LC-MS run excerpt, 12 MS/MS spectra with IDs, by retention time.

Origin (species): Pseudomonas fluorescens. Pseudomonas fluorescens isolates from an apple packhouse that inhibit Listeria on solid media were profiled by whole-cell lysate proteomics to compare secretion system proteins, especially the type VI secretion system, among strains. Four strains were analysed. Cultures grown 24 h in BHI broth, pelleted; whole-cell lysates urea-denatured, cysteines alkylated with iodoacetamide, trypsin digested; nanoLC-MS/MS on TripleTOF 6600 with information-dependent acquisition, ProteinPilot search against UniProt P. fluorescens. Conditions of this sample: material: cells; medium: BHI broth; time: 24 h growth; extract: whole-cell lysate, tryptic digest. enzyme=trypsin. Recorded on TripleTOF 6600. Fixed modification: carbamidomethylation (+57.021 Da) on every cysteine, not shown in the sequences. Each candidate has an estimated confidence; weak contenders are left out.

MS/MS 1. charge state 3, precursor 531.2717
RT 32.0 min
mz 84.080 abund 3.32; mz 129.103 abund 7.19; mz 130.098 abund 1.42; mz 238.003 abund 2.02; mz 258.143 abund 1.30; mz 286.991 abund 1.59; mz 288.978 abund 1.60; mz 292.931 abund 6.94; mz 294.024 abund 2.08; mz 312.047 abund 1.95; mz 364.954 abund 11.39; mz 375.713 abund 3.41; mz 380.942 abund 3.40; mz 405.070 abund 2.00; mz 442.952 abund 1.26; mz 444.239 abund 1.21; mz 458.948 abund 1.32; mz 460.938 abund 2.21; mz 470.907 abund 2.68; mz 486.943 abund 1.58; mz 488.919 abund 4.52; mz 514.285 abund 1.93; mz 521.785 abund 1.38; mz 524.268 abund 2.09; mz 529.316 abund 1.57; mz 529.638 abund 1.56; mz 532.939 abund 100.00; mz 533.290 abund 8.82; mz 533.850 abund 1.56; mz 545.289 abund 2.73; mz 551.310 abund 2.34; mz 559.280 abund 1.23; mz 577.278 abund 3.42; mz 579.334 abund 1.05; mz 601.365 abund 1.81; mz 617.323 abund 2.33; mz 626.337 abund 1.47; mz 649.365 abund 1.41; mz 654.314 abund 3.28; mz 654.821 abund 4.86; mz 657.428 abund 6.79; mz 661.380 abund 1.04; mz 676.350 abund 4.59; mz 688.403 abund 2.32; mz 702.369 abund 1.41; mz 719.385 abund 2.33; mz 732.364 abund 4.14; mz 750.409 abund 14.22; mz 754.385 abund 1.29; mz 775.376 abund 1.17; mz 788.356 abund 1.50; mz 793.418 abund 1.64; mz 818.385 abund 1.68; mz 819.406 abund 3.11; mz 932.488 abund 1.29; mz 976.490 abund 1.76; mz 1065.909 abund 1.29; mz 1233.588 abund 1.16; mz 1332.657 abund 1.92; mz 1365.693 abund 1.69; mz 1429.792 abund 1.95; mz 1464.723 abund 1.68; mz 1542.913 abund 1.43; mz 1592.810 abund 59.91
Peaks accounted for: 577.278 (y5) | 676.350 (y6 +V) | 976.490 (y9 +GDK) | 524.268 (y10 2+ +A) | 1233.588 (y12 +AD) | 1332.657 (y13 +V) | 788.356 (b8) | 129.103 (y1-H2O) | 258.143 (y2-H2O) | 84.080 (Imm-K-NH3)
Proposed peptides:
#1 KMVADAGDKVTAEEK [very likely]
Share of listed intensity explained: 9% | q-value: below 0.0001 | Precursor neutral mass: 1590.793 Da

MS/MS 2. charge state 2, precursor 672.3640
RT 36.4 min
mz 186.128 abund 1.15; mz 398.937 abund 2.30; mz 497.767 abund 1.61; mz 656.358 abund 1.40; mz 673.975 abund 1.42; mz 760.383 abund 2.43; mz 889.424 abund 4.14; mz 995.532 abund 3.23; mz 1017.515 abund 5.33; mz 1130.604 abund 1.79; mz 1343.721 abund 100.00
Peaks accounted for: 760.383 (y7) | 889.424 (y8 +E) | 1017.515 (y9 +K) | 1130.604 (y10 +L) | 1343.721 (parent)
Proposed peptides:
#1 NVLKEGQEVEAK [very likely]
Share of listed intensity explained: 91% | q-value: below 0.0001 | Precursor neutral mass: 1342.713 Da

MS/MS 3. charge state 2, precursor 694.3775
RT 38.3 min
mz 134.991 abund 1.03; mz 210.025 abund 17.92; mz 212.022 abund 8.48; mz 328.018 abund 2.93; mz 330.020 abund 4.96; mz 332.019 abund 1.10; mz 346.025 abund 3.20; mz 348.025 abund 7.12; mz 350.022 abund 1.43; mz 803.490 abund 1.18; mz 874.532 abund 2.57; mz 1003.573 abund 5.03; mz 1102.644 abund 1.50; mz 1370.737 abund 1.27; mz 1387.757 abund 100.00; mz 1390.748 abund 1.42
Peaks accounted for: 803.490 (y8) | 874.532 (y9 +A) | 1003.573 (y10 +E) | 1102.644 (y11 +V) | 1387.757 (parent)
Proposed peptides:
#1 NGNVEATKVGALSK [very likely]
Share of listed intensity explained: 68% | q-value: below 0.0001 | Precursor neutral mass: 1386.740 Da

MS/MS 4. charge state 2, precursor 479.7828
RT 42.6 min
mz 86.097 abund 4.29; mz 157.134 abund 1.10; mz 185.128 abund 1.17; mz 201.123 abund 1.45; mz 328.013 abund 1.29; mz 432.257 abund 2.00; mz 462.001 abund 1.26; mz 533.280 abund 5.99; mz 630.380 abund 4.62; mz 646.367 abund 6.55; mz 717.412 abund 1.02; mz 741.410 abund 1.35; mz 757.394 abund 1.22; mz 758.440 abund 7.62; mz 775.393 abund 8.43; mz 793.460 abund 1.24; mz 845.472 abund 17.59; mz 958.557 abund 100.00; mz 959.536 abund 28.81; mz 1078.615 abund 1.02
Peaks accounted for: 630.380 (y6) | 758.440 (y7 +Q) | 845.472 (y8 +S) | 201.123 (b2 +IS) | 741.410 (y7-NH3) | 958.557 (parent) | 86.097 (Imm-L/I)
Proposed peptides:
#1 ISQEAVALK [very likely]
Share of listed intensity explained: 69% | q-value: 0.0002 | Precursor neutral mass: 957.551 Da

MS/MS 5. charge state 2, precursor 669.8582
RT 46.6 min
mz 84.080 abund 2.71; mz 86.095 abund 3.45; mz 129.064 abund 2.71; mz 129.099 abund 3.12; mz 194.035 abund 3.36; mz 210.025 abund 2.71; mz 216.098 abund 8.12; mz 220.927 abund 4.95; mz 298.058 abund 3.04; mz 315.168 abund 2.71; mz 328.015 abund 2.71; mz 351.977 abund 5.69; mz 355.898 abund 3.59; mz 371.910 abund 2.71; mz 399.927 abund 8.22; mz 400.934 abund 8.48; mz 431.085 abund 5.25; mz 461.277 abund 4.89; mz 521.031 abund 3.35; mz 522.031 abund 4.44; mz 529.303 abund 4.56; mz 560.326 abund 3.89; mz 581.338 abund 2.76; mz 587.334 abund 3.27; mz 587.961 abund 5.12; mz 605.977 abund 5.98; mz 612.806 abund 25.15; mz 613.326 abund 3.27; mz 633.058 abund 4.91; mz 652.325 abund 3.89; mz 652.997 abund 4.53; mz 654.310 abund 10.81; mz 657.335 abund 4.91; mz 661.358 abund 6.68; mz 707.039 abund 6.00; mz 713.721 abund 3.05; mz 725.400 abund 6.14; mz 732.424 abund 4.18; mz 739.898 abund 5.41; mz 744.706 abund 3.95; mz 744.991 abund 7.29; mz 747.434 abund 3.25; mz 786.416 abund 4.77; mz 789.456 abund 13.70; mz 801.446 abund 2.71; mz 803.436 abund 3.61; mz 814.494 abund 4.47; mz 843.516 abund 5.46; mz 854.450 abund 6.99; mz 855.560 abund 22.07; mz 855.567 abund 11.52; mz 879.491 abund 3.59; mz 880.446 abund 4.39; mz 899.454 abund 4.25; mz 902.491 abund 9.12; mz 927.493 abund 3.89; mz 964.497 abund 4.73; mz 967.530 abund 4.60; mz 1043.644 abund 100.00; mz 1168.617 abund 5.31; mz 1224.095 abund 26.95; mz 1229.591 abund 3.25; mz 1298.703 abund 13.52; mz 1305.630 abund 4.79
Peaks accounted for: 725.400 (y6) | 854.450 (y7 +E) | 967.530 (y8 +L) | 1168.617 (y10 +SN) | 661.358 (parent-NH3 2+) | 86.095 (Imm-L/I)
Proposed peptides:
#1 AVSNLEAHLQTR [very likely]
Share of listed intensity explained: 7% | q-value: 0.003 | Precursor neutral mass: 1337.702 Da

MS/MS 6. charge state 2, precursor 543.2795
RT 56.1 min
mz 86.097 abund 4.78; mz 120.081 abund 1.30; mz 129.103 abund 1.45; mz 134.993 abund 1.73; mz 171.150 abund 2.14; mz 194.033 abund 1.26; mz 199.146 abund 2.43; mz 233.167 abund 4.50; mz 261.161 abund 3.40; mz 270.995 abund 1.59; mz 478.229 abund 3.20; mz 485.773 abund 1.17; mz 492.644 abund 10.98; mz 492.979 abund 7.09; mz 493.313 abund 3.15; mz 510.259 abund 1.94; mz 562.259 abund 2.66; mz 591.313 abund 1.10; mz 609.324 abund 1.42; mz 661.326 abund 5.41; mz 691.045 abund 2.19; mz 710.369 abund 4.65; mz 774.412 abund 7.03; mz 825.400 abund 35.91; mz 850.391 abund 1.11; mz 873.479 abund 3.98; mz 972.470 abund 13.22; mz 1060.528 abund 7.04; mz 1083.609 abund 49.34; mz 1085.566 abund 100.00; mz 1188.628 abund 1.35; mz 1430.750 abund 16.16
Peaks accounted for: 510.259 (y4) | 609.324 (y5 +V) | 710.369 (y6 +T) | 825.400 (y7 +D) | 972.470 (y8 +F) | 261.161 (b2 +IF) | 129.103 (y1-H2O) | 591.313 (y5-H2O) | 478.229 (y8-NH3 2+) | 850.391 (b7-H2O) | 233.167 (a2) | 86.097 (Imm-L/I) | 120.081 (Imm-F)
Proposed peptides:
#1 IFDTVEYAK [near certain]
Share of listed intensity explained: 26% | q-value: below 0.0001 | Precursor neutral mass: 1084.544 Da

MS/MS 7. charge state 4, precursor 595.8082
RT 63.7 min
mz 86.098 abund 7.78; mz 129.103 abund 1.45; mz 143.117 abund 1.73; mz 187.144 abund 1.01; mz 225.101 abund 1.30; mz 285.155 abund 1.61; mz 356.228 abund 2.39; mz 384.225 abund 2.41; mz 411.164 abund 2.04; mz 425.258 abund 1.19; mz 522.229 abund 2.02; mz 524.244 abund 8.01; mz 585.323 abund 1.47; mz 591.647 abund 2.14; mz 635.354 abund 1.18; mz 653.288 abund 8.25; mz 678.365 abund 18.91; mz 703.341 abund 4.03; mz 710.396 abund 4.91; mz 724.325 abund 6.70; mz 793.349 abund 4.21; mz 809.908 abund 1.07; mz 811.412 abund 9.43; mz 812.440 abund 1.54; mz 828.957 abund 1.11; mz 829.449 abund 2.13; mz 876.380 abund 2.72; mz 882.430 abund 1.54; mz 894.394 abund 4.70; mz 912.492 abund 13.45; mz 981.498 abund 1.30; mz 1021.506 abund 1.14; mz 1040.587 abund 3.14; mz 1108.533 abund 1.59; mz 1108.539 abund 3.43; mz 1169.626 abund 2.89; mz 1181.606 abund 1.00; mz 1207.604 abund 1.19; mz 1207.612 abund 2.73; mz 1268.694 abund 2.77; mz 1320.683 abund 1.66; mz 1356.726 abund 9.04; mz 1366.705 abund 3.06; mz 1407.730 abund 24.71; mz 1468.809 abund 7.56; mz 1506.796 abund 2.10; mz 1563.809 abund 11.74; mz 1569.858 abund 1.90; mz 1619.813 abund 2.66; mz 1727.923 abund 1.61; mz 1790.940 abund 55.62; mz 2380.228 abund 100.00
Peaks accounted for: 425.258 (y3 +HLR) | 710.396 (y6 +GEV) | 912.492 (y8 +TT) | 1040.587 (y9 +K) | 1169.626 (y10 +E) | 585.323 (y10 2+) | 1268.694 (y11 +V) | 678.365 (y12 2+ +S) | 1468.809 (y13 +L) | 1569.858 (y14 +T) | 828.957 (y15 2+ +S) | 1727.923 (y16 +A) | 225.101 (b2 +SH) | 411.164 (b4 +DA) | 524.244 (b5 +L) | 653.288 (b6 +E) | 724.325 (b7 +A) | 635.354 (y5-H2O) | 793.349 (b8-H2O) | 894.394 (b9-H2O) | 86.098 (Imm-L/I)
Proposed peptides:
#1 SHDALEASTLSVEKTTGEVHLR [near certain]
Share of listed intensity explained: 29% | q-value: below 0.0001 | Precursor neutral mass: 2379.204 Da

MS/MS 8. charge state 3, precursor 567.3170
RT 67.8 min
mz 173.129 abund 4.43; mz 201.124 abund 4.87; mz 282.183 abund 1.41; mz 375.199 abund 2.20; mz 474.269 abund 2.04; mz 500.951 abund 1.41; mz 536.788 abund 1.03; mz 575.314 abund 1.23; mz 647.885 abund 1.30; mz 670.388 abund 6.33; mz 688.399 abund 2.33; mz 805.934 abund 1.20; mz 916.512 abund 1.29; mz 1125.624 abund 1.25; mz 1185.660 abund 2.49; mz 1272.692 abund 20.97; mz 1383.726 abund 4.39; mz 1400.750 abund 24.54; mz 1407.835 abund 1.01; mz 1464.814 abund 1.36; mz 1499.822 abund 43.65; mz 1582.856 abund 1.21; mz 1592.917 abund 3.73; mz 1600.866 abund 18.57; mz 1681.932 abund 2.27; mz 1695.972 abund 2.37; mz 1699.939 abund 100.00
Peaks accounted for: 375.199 (y3 +AER) | 536.788 (y9 2+) | 1185.660 (y10 +L) | 1272.692 (y11 +S) | 1400.750 (y12 +Q) | 1499.822 (y13 +V) | 1600.866 (y14 +T) | 201.124 (b2 +VT) | 1383.726 (y12-NH3) | 1582.856 (y14-H2O) | 282.183 (b3-H2O) | 173.129 (a2) | 1699.939 (parent)
Proposed peptides:
#1 VTVQSLEVVRVDAER [near certain]
Share of listed intensity explained: 89% | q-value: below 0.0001 | Precursor neutral mass: 1698.929 Da
Looks chimeric with: SEDILTLADR (2+, m/z 566.79): 474.269 (y4) | 575.314 (y5) | 688.399 (y6) | 916.512 (y8)

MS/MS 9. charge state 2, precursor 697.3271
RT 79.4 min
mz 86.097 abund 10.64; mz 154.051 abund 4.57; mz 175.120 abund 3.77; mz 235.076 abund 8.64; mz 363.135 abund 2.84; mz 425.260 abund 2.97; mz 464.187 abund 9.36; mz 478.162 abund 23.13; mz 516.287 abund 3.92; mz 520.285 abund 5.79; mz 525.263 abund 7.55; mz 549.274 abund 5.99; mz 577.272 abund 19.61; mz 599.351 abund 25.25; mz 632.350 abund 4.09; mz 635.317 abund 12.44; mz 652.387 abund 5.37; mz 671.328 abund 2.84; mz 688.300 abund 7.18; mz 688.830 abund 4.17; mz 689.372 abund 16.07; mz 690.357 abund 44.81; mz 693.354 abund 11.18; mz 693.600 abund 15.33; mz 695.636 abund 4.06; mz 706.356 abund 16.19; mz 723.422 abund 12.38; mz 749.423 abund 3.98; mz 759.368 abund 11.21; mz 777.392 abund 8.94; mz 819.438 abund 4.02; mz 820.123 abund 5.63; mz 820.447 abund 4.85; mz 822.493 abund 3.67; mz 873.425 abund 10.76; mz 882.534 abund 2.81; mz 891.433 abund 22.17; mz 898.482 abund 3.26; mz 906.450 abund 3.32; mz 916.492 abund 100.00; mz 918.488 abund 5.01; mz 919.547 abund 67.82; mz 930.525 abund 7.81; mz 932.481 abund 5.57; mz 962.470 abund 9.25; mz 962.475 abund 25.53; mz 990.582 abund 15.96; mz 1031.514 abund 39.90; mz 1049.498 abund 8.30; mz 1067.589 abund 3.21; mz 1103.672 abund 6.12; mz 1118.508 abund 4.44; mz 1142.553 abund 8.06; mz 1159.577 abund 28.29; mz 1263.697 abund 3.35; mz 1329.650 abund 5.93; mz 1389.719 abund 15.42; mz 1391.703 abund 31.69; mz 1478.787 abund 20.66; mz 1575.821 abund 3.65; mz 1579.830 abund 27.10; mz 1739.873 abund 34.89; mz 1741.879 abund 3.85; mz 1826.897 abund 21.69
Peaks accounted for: 175.120 (y1 +R) | 520.285 (y4 +MLT) | 635.317 (y5 +D) | 706.356 (y6 +A) | 819.438 (y7 +L) | 916.492 (y8 +P) | 1031.514 (y9 +D) | 1159.577 (y10 +Q) | 235.076 (b2 +SM[Oxidation]) | 363.135 (b3 +Q) | 478.162 (b4 +D) | 688.300 (b6 +PL) | 898.482 (y8-H2O) | 1142.553 (y10-NH3) | 86.097 (Imm-L/I)
Proposed peptides:
#1 SM[Oxidation]QDPLADMLTR [near certain]
Share of listed intensity explained: 31% | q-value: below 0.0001 | Precursor neutral mass: 1392.640 Da

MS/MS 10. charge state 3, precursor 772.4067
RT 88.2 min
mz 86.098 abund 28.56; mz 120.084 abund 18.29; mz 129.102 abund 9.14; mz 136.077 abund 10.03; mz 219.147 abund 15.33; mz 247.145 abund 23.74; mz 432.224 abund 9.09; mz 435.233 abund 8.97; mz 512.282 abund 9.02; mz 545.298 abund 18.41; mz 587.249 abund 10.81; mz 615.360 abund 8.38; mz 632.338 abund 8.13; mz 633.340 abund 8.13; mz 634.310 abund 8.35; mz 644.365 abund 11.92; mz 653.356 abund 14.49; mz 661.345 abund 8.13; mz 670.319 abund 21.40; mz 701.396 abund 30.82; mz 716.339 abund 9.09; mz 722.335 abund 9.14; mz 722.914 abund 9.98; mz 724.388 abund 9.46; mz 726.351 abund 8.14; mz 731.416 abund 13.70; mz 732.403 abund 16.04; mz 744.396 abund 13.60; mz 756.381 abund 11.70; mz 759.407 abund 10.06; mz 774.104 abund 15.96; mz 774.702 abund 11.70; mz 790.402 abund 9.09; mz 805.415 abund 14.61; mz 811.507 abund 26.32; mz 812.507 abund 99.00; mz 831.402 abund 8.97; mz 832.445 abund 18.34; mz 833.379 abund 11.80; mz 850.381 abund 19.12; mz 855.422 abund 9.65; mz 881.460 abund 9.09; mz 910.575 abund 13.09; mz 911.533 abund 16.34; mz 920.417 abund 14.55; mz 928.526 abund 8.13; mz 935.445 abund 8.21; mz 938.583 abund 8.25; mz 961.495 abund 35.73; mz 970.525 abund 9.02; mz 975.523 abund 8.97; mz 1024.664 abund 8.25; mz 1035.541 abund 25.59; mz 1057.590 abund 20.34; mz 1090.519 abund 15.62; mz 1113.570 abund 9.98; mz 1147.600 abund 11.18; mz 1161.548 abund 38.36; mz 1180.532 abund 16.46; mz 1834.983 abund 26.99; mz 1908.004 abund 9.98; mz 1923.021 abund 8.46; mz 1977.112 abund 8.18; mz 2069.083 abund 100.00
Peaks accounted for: 1057.590 (y10) | 1834.983 (y17) | 2069.083 (y19 +FS) | 247.145 (b2 +FV) | 129.102 (y1-H2O) | 219.147 (a2) | 86.098 (Imm-L/I) | 136.077 (Imm-Y)
Proposed peptides:
#1 FVFSTSEAYLIEDGKITAPVK [very likely]
Share of listed intensity explained: 22% | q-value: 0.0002 | Precursor neutral mass: 2314.198 Da

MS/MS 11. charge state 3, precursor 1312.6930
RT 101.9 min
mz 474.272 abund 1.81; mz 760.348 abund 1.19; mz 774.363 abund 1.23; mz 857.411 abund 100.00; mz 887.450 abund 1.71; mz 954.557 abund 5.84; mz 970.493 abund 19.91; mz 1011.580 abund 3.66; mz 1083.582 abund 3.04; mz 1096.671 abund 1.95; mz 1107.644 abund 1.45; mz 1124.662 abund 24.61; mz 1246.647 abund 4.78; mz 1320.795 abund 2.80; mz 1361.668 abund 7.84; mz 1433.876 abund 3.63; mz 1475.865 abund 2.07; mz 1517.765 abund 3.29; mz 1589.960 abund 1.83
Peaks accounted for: 474.272 (y4) | 760.348 (y7 +GND) | 857.411 (y8 +P) | 970.493 (y9 +I) | 1083.582 (y10 +I) | 1246.647 (y11 +Y) | 1361.668 (y12 +D) | 1517.765 (y14 +GV) | 954.557 (b9) | 1011.580 (b10 +G) | 1124.662 (b11 +I) | 1320.795 (b13 +PV) | 1433.876 (b14 +I) | 1589.960 (b16 +GV) | 1107.644 (b11-NH3) | 1096.671 (a11)
Proposed peptides:
#1 IAITEANKLGIPVIGVVDTNSSPEGVDYIIPGNDDAIR [very likely]
Share of listed intensity explained: 97% | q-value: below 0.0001 | Precursor neutral mass: 3935.057 Da

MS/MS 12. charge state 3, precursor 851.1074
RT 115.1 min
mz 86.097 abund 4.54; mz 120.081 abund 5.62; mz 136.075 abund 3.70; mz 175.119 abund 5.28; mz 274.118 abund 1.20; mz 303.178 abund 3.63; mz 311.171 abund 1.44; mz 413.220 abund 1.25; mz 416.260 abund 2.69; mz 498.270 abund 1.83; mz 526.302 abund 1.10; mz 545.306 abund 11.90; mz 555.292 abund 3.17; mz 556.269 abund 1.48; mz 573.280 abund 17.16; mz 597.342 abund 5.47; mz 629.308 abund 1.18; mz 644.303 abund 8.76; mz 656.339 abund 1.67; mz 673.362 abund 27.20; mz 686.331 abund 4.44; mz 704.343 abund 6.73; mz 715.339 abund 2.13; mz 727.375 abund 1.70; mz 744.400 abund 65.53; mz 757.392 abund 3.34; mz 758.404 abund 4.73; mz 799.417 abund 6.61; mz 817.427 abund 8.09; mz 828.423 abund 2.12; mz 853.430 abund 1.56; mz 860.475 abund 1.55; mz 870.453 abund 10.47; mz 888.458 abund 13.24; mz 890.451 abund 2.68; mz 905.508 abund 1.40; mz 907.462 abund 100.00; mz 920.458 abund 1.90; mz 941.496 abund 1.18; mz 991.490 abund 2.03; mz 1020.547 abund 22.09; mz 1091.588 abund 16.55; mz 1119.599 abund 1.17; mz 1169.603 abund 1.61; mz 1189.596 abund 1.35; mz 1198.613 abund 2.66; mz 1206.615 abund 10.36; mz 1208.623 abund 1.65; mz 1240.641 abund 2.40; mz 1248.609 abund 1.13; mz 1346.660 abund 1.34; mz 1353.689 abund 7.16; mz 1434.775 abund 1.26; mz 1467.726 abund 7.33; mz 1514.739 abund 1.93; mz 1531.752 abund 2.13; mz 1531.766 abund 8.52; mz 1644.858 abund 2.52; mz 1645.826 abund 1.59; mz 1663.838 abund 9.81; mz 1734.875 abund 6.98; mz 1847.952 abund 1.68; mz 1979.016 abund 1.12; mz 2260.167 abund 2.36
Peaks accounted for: 175.119 (y1 +R) | 303.178 (y2 +Q) | 416.260 (y3 +L) | 545.306 (y4 +E) | 673.362 (y5 +Q) | 744.400 (y6 +A) | 907.462 (y7 +Y) | 1020.547 (y8 +L) | 1091.588 (y9 +A) | 1206.615 (y10 +D) | 1353.689 (y11 +F) | 1467.726 (y12 +N) | 1663.838 (y14 +PV) | 1734.875 (y15 +A) | 1847.952 (y16 +L) | 1979.016 (y17 +M) | 2260.167 (y20 +PAL) | 704.343 (b7) | 817.427 (b8 +L) | 888.458 (b9 +A) | 1198.613 (b12 +PVN) | 1531.766 (b15 +FDA) | 1644.858 (b16 +L) | 656.339 (y5-NH3) | 727.375 (y6-NH3) | 890.451 (y7-NH3) | 1189.596 (y10-NH3) | 1645.826 (y14-H2O) | 274.118 (b3-H2O) | 555.292 (b6-H2O) | 686.331 (b7-H2O) | 799.417 (b8-H2O) | 870.453 (b9-H2O) | 1514.739 (b15-NH3) | 860.475 (a9) | 311.171 (PVN internal) | 413.220 (PALM internal) | 526.302 (PALML internal) | 597.342 (PALMLA internal) | 644.303 (PVNFDA internal) | 86.097 (Imm-L/I) | 120.081 (Imm-F) | 136.075 (Imm-Y)
Proposed peptides:
#1 GSFPALMLAPVNFDALYAQELQR [near certain]
Share of listed intensity explained: 88% | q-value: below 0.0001 | Precursor neutral mass: 2550.300 Da